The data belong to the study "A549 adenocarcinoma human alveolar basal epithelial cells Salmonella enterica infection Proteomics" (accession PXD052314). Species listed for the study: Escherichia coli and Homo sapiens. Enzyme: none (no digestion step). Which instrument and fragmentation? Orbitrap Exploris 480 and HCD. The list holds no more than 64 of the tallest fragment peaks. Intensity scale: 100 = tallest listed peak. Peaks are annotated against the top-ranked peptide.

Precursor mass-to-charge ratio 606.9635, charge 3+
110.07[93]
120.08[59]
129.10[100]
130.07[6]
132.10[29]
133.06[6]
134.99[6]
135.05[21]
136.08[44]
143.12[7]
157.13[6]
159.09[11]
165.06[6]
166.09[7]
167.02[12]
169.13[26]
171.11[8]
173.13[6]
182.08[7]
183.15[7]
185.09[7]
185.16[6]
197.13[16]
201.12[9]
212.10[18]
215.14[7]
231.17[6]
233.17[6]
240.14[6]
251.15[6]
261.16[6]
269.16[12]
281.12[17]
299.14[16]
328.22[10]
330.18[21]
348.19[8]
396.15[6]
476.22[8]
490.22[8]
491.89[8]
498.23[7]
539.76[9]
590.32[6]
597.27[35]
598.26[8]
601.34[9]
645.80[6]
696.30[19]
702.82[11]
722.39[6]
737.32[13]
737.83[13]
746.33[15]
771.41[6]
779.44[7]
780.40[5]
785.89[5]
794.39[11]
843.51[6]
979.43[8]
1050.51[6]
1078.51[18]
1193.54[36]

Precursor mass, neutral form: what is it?
By the relation M = (m/z − 1.00728) × 3, M is 1817.869 Da.

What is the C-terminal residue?
It is leucine or isoleucine (L/I).

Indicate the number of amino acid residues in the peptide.
Residues: 16.

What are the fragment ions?
110.07 -> imm H, 132.10 -> y_1, 159.09 -> imm W, 231.17 -> y_2, 281.12 -> internal PNS-H2O, 299.14 -> internal PNS, 328.22 -> y_3, 490.22 -> b_8^2+, 539.76 -> b_9^2+, 597.27 -> b_10^2+, 645.80 -> b_11^2+, 696.30 -> b_6, 702.82 -> b_12^2+, 737.32 -> b_13-H2O^2+, 737.83 -> b_13-NH3^2+, 746.33 -> b_13^2+, 979.43 -> b_8, 1050.51 -> a_9, 1078.51 -> b_9, 1193.54 -> b_10

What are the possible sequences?
GSHREEPWVDPNSPVL
ID confidence: confident

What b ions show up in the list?
b6, b8, b9, b10, b11, b12 and b13.

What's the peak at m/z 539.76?
The peak at m/z 539.76 is assigned to b_9^2+, which represents the first 9 residues (GSHREEPWV), charge 2+.

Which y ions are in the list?
y1, y2 and y3.